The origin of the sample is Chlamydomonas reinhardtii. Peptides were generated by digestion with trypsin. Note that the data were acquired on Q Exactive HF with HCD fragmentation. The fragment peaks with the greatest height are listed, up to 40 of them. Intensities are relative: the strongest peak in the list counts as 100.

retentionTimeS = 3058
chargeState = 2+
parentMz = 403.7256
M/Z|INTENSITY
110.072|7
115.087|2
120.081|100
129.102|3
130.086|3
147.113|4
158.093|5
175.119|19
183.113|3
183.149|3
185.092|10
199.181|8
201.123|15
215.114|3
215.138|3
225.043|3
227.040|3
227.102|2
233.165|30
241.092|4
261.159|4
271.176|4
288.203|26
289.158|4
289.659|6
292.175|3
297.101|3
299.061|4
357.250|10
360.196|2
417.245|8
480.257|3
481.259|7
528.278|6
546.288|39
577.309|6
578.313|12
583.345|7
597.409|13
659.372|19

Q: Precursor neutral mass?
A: 805.437 Da [(m/z − 1.00728) × 2].

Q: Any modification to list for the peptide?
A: None.

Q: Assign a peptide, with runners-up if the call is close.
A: FLEGVKN
Est. probability: 0.95
Other contenders: none

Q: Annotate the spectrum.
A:
m/z 120.081: imm(F)
m/z 233.165: a2
m/z 261.159: b2
m/z 417.245: y4
m/z 528.278: b5-18
m/z 546.288: b5
m/z 659.372: y6

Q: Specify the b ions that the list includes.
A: b2 and b5.

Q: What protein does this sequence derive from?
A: PAS domain-containing protein (CHLRE_10g429750v5, A0A2K3D9S2), residues 578 to 584.

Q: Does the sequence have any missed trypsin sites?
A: 1 missed: after K6.

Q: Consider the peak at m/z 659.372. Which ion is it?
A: The ion y6 accounts for m/z 659.372: the last 6 residues (LEGVKN), charge 1+.